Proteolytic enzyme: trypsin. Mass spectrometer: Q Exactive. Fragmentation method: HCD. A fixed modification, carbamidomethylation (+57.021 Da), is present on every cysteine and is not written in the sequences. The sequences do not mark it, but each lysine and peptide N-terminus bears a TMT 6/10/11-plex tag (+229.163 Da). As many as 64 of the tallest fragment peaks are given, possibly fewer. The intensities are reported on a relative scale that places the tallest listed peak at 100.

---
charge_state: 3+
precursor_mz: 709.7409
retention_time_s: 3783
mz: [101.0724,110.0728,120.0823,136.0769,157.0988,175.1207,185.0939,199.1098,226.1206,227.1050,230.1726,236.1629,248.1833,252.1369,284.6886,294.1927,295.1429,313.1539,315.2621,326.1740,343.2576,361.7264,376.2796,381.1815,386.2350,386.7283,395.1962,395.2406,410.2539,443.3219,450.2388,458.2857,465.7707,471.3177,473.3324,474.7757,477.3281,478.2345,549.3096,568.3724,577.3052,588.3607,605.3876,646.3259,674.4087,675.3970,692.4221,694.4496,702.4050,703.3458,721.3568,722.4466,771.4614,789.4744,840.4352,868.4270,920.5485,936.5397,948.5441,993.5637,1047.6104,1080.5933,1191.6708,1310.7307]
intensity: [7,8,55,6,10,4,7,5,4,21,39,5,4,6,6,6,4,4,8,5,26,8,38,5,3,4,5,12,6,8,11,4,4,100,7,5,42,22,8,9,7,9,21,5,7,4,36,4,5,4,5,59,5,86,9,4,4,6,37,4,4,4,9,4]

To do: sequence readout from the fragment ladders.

The precursor at m/z 709.7409 with charge 3+ has a neutral mass of 2126.201 Da.

y series, C-terminal residue first, counted from water plus a proton (19.018):
y1 376.2796: +357.2618 = K(+229.16)
y2 477.3281: +101.0485 = T
y3 605.3876: +128.0595 = Q
y4 692.4221: +87.0345 = S
y5 789.4744: +97.0523 = P
y6 936.5397: +147.0653 = F
y7 993.5637: +57.0240 = G
y8 1080.5933: +87.0296 = S
Last y ion to whole peptide (MH+): 1046.61 = a stretch that the mass alone does not identify

For the b series, read from the N-terminus and start from a proton (1.007):
b1 343.2576: +342.2503 = L/I with the terminal +229.16
b2 471.3177: +128.0601 = Q
b3 568.3724: +97.0547 = P
b5 722.4466: +154.0742 = tentatively G + P, order unknown
b7 948.5441: +226.0975 = tentatively E + P, order unknown
b8 1047.6104: +99.0663 = V
b10 1191.6708: +144.0604 = tentatively G + S, order unknown

What the steps support is LQP[154.0742 Da][226.0975 Da]VSGFPSQTK; they leave the rest open. I and L are not distinguished.

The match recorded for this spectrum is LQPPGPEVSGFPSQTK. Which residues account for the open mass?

154.0742 Da is PG, whose residues add up to 154.074.
226.0975 Da is PE, whose residues add up to 226.095.
Calculated mass 2126.178 Da; observed 2126.201 Da.

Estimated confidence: almost certain
Identified fragments:
mz,ion
471.3177,b2
789.4744,y5
722.4466,b5
120.0823,immonium F
477.3281,y2
230.1726,cleaved tag
376.2796,y1
948.5441,b7
692.4221,y4
343.2576,b1
478.2345,int(PPGPE)
605.3876,y3
227.1050,int(PE)
395.2406,y5(2+)
157.0988,int(PS-CO)
1191.6708,b10
568.3724,b3
588.3607,y3-NH3
443.3219,a2
315.2621,a1
101.0724,immonium Q
185.0939,int(PS)
577.3052,int(PPGPEV)
674.4087,y4-H2O
294.1927,y3-H2O(2+)
936.5397,y6
252.1369,int(PPG)
199.1098,int(PE-CO)
771.4614,y5-H2O
326.1740,int(PEV)
381.1815,int(PGPE)
386.7283,y5-NH3(2+)
1080.5933,y8
920.5485,a7
993.5637,y7
1047.6104,b8
226.1206,int(QP)
675.3970,y4-NH3
313.1539,int(PSQ)
295.1429,int(PSQ-H2O)
694.4496,a5
386.2350,y5-H2O(2+)